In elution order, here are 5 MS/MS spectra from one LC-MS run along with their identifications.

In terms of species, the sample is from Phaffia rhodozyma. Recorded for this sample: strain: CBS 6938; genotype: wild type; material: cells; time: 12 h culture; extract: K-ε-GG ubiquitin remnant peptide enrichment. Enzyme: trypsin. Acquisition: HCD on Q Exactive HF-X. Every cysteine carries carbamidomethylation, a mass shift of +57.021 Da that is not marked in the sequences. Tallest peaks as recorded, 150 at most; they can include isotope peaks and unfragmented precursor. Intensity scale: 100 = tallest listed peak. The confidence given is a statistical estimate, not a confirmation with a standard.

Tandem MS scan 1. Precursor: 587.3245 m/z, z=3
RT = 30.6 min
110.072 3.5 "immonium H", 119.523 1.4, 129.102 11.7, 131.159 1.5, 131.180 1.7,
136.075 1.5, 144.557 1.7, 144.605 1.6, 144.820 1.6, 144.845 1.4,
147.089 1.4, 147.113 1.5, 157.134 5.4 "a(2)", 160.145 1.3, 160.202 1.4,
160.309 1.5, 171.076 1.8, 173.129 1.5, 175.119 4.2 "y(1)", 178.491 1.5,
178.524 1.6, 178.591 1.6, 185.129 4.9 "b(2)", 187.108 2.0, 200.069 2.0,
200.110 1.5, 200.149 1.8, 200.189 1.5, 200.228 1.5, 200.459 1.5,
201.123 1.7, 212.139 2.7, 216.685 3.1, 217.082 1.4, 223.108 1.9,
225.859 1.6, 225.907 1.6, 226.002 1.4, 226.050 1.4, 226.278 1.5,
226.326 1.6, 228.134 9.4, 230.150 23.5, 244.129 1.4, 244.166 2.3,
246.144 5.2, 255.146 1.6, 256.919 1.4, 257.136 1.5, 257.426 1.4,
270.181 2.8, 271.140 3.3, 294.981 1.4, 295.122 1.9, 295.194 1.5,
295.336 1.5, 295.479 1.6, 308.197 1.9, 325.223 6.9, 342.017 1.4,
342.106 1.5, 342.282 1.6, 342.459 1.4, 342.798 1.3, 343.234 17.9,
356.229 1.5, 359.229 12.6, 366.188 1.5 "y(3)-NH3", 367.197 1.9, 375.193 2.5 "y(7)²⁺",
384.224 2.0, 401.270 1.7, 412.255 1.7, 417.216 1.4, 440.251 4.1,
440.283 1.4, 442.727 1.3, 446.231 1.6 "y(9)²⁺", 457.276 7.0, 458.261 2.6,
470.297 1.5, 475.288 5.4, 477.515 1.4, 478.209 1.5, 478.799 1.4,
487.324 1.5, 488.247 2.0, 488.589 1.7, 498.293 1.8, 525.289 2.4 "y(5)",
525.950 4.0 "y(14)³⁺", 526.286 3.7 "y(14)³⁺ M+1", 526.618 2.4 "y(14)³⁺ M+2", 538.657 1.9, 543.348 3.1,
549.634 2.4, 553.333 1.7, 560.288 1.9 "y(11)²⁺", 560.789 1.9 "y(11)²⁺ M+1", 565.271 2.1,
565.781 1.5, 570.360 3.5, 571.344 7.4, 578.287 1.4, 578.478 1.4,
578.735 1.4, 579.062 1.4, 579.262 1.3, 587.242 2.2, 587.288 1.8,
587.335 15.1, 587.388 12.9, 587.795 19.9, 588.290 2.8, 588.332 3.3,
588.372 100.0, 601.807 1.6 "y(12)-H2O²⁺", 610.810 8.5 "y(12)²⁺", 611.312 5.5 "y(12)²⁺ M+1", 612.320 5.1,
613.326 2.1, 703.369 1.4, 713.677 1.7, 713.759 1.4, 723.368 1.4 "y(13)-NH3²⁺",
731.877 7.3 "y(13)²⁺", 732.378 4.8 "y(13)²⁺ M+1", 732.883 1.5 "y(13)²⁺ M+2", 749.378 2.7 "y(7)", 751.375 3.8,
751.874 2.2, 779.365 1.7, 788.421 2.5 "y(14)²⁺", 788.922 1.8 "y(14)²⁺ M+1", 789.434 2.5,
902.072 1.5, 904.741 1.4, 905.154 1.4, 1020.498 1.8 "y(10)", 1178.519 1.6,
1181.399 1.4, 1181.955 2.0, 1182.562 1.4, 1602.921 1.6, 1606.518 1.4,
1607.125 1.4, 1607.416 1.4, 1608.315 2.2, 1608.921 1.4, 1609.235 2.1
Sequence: LAIK(+114.04)TVEAAHSAAHAR
Chance of being right: 99%
Molecular formula: C75H126N26O23
Backbone bonds with an ion: 9 of 15
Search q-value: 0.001

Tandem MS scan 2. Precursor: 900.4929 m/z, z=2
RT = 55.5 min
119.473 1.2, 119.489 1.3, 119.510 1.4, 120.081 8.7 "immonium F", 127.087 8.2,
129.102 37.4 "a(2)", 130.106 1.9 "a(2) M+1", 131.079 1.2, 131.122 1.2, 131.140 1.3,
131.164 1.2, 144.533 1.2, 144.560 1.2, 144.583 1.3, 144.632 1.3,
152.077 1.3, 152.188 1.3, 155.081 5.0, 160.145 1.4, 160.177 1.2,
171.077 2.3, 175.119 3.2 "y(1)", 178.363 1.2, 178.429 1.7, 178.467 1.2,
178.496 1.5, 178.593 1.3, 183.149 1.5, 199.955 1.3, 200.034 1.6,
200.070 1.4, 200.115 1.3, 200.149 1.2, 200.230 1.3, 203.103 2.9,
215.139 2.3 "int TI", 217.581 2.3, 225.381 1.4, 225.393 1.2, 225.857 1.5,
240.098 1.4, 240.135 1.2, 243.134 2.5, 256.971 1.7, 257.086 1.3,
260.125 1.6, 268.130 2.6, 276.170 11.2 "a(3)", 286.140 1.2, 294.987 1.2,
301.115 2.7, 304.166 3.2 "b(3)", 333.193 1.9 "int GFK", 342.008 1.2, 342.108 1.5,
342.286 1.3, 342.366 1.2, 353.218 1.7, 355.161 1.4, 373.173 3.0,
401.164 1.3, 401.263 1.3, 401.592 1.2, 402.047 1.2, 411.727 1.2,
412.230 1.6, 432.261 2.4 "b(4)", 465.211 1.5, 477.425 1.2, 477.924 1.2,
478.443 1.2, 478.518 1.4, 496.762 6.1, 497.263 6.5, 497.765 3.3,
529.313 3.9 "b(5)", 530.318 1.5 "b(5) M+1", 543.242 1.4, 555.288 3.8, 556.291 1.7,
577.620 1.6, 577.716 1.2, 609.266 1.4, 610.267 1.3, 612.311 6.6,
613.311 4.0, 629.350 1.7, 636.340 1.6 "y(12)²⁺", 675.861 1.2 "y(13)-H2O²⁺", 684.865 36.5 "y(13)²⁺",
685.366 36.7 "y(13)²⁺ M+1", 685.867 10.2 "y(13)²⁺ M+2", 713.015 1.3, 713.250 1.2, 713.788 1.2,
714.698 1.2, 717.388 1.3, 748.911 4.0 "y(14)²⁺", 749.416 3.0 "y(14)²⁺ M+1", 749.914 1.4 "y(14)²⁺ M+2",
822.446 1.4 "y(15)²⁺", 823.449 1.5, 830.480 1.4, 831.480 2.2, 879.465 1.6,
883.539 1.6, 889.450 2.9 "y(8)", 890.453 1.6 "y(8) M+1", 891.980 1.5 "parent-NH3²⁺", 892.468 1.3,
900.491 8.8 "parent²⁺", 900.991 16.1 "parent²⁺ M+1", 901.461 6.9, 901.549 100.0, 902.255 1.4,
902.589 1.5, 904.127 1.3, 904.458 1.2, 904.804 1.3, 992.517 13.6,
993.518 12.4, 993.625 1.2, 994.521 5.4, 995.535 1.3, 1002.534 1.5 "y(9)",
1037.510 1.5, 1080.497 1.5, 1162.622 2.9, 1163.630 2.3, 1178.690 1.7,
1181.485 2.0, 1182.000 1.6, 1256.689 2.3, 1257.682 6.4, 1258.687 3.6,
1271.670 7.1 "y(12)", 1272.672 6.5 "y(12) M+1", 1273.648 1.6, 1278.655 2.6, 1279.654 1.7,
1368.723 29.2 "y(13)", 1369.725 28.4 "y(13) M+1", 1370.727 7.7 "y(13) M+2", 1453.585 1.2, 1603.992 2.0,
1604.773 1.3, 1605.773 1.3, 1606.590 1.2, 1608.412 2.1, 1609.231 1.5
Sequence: VGFKPPATISQAQQTAR
Chance of being right: 90%
Molecular formula: C79H130N24O24
Backbone bonds with an ion: 7 of 16
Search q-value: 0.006

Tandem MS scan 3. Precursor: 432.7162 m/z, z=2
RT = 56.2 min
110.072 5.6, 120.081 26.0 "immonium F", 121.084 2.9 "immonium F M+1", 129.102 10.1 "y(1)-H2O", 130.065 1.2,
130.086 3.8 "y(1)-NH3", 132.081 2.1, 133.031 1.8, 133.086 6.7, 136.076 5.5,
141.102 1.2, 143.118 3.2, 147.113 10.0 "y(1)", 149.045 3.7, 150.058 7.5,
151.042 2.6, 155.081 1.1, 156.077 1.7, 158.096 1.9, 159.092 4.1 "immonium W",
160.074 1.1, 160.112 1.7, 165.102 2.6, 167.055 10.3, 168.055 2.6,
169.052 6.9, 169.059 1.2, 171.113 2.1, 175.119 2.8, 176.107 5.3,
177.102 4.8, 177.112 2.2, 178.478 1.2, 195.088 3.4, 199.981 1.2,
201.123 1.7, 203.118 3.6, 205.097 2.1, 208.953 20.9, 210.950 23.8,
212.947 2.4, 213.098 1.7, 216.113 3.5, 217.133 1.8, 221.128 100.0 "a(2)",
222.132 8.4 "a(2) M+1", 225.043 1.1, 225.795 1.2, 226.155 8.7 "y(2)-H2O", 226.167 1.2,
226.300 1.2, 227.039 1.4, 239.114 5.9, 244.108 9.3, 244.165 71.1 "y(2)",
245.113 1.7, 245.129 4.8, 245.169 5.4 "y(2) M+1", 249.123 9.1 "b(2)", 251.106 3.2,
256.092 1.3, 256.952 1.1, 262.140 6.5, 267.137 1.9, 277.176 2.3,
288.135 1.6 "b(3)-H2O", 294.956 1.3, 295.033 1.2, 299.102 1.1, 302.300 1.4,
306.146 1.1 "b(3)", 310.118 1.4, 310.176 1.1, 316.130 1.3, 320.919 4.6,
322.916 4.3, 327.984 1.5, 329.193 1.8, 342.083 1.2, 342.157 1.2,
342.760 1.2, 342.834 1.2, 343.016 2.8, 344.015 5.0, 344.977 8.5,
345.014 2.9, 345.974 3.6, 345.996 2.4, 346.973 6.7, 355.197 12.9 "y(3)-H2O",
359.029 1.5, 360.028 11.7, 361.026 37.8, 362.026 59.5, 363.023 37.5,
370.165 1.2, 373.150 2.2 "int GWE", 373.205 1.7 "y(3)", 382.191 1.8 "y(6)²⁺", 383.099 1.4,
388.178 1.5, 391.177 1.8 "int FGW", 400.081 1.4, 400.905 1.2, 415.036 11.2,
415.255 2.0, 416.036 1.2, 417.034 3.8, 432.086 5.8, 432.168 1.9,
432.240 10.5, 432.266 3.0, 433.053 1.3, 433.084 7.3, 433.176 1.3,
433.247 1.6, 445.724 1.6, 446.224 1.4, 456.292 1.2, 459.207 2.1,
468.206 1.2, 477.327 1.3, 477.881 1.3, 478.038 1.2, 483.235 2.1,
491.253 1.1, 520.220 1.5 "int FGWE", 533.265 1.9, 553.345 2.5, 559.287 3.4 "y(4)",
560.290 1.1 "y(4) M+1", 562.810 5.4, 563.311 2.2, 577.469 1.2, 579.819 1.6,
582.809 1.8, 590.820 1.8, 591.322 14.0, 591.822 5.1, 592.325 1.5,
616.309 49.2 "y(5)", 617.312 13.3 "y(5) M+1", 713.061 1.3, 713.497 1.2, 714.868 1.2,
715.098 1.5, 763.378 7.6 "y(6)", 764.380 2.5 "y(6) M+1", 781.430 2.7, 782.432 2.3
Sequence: TFGWEPK
Chance of being right: 99%
Molecular formula: C42H57N9O11
Backbone bonds with an ion: 6 of 6
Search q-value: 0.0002

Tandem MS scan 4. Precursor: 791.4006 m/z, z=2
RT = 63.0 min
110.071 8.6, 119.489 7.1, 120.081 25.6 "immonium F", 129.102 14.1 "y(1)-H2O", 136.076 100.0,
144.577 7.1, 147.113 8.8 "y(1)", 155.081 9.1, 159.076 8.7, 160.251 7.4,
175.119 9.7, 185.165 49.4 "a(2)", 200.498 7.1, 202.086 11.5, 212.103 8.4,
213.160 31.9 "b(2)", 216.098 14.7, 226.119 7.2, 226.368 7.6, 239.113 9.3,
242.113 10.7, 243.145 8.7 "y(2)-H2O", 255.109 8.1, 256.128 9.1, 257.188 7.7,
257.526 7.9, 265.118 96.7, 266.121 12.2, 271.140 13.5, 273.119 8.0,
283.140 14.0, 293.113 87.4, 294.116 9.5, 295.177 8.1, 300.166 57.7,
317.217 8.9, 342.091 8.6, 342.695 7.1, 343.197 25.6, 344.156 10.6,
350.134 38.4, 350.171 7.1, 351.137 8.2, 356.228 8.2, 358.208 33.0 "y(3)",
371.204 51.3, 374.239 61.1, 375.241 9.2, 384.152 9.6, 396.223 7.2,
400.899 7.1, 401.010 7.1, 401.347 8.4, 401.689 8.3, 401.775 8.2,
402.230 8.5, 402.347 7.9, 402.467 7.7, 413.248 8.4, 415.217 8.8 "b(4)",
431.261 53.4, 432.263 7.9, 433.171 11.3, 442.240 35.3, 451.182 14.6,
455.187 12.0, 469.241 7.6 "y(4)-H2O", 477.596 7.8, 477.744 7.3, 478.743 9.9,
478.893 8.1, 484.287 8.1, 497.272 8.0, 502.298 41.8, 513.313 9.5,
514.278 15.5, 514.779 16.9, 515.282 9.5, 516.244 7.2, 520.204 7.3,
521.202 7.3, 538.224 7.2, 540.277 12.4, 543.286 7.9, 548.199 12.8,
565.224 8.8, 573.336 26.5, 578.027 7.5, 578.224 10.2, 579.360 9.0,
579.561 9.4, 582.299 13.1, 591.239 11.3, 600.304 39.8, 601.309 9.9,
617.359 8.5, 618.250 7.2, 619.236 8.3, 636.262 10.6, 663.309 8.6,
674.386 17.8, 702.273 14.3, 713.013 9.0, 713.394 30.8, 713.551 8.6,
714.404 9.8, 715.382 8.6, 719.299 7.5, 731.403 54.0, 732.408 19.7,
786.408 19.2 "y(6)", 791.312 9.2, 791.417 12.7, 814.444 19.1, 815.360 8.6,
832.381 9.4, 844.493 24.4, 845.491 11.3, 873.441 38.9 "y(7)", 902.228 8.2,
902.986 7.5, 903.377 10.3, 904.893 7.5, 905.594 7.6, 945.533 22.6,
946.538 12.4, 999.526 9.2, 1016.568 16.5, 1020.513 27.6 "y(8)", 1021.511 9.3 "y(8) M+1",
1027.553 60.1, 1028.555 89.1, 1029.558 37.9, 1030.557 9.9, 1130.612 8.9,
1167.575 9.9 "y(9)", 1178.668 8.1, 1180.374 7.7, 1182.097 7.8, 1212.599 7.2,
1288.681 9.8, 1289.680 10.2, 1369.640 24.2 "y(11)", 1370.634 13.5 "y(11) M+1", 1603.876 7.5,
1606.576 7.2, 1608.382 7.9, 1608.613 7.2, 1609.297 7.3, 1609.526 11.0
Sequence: LVSDFFSGK(+114.04)EPNK
Chance of being right: 90%
Molecular formula: C71H108N18O23
Backbone bonds with an ion: 7 of 12
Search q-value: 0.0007

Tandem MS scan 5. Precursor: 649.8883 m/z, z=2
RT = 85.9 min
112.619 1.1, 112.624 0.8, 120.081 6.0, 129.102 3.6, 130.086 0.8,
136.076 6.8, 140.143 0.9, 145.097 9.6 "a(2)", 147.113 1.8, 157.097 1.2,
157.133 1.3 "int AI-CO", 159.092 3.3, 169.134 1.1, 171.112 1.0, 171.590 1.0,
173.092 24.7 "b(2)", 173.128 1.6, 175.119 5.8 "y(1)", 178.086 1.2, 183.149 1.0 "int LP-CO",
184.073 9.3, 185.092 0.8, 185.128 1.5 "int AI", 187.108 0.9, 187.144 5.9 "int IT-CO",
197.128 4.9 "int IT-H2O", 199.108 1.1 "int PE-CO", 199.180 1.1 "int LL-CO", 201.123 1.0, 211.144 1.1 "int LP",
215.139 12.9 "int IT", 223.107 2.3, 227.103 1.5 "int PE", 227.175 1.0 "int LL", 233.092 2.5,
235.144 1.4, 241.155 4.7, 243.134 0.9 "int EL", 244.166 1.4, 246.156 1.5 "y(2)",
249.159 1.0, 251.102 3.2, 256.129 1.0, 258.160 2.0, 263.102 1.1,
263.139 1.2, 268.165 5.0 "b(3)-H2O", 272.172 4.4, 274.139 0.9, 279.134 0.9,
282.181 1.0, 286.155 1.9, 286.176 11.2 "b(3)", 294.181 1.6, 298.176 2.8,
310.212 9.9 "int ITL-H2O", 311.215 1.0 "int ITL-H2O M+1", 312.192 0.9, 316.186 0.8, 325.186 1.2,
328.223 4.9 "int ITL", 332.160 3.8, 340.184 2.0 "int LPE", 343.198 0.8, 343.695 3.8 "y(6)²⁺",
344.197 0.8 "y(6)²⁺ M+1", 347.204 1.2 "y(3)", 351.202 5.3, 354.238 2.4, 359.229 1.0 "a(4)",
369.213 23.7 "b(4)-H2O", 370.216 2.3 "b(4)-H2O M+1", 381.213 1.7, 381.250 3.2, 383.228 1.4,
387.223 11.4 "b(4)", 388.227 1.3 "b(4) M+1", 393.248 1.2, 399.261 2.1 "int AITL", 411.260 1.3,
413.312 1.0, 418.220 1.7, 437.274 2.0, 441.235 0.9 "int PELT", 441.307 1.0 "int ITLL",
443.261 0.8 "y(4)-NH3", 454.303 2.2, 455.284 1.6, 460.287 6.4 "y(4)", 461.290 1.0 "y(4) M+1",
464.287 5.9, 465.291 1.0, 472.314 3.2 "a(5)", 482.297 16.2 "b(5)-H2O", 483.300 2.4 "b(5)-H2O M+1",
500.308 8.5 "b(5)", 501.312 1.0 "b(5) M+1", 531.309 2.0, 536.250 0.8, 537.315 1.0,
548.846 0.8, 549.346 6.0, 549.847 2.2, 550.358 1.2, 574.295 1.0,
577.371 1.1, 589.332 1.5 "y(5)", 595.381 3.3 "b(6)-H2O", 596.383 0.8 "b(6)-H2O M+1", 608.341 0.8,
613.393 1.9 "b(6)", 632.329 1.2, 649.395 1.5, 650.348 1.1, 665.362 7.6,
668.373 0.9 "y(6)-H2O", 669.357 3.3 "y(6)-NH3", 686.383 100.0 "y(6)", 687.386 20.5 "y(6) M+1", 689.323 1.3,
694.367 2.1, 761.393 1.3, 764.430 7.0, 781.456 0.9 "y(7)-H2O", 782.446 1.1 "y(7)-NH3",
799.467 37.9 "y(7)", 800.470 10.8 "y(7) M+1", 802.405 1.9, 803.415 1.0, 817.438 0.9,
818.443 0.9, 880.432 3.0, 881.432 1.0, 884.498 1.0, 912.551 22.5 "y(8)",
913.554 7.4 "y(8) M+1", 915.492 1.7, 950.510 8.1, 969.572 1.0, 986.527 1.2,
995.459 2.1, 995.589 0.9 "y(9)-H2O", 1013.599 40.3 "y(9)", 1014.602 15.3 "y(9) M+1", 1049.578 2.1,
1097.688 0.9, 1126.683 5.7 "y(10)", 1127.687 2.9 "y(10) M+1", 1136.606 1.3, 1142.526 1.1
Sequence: TAITLLPELTAR
Chance of being right: 99%
Molecular formula: C58H103N15O18
Backbone bonds with an ion: 10 of 11
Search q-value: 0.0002
Probably mixed in: YSVWVGNLSFK, 2+, precursor 650.34. Ions: y(1) 147.113, b(2) 251.102, y(2) 294.181, y(3) 381.213, b(4) 536.250, y(5) 608.341, y(6) 665.362, y(7) 764.430, y(8) 950.510, y(9) 1049.578, y(10) 1136.606